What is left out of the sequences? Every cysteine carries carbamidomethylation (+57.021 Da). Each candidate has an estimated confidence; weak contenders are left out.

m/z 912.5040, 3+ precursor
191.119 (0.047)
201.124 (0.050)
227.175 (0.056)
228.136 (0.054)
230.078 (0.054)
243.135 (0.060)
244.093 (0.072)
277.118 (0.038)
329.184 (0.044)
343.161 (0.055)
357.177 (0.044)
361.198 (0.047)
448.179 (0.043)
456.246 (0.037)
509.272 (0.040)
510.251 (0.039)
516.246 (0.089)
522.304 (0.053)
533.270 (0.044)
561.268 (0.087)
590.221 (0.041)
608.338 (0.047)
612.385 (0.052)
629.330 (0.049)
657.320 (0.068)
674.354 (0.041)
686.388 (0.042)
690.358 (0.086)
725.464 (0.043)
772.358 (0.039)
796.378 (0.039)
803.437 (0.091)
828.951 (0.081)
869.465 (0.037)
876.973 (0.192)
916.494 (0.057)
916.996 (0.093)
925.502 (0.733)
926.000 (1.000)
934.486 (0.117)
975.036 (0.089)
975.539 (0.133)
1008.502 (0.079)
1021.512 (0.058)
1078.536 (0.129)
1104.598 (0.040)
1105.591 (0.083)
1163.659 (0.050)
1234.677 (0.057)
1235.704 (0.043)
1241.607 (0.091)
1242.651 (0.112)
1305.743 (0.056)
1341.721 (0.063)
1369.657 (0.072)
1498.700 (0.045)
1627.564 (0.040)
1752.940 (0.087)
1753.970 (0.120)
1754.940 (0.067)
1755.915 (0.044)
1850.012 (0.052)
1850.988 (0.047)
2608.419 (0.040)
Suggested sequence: AFDNLLIVPPGSGIVHQVNLEYLAR
Assignment confidence: probable
Modifications: none
Elemental formula: C126H199N33O35
Matched intensity: 58%
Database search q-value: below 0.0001
Observed mass: 2734.490 Da
Residues the ladder does not order: A1-N4, P10-I14, Q17-E21, Y22-R25
Fragment assignments:
191.119 (0.047) (a2)
201.124 (0.050) (unknown)
227.175 (0.056) (unknown)
228.136 (0.054) (unknown)
230.078 (0.054) (unknown)
243.135 (0.060) (unknown)
244.093 (0.072) (unknown)
277.118 (0.038) (unknown)
329.184 (0.044) (unknown)
343.161 (0.055) (int. DNL)
357.177 (0.044) (int. NLE)
361.198 (0.047) (unknown)
448.179 (0.043) (b4)
456.246 (0.037) (int. DNLL)
509.272 (0.040) (int. PPGSGI)
510.251 (0.039) (unknown)
516.246 (0.089) (unknown)
522.304 (0.053) (y4)
533.270 (0.044) (a5)
561.268 (0.087) (b5)
590.221 (0.041) (unknown)
608.338 (0.047) (unknown)
612.385 (0.052) (unknown)
629.330 (0.049) (unknown)
657.320 (0.068) (b6-NH3)
674.354 (0.041) (b6)
686.388 (0.042) (unknown)
690.358 (0.086) (unknown)
725.464 (0.043) (unknown)
772.358 (0.039) (unknown)
796.378 (0.039) (unknown)
803.437 (0.091) (unknown)
828.951 (0.081) (unknown)
869.465 (0.037) (b8-NH3)
876.973 (0.192) (y16^2)
916.494 (0.057) (y17-H2O^2)
916.996 (0.093) (y17-NH3^2)
925.502 (0.733) (y17^2)
926.000 (1.000) (y17^2 isotope)
934.486 (0.117) (unknown)
975.036 (0.089) (y18^2)
975.539 (0.133) (y18^2 isotope)
1008.502 (0.079) (unknown)
1021.512 (0.058) (unknown)
1078.536 (0.129) (unknown)
1104.598 (0.040) (unknown)
1105.591 (0.083) (y9)
1163.659 (0.050) (unknown)
1234.677 (0.057) (unknown)
1235.704 (0.043) (unknown)
1241.607 (0.091) (unknown)
1242.651 (0.112) (y10)
1305.743 (0.056) (unknown)
1341.721 (0.063) (y11)
1369.657 (0.072) (unknown)
1498.700 (0.045) (unknown)
1627.564 (0.040) (unknown)
1752.940 (0.087) (y16)
1753.970 (0.120) (unknown)
1754.940 (0.067) (unknown)
1755.915 (0.044) (unknown)
1850.012 (0.052) (y17)
1850.988 (0.047) (unknown)
2608.419 (0.040) (unknown)

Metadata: Cleavage enzyme: trypsin. Fragmentation method: HCD.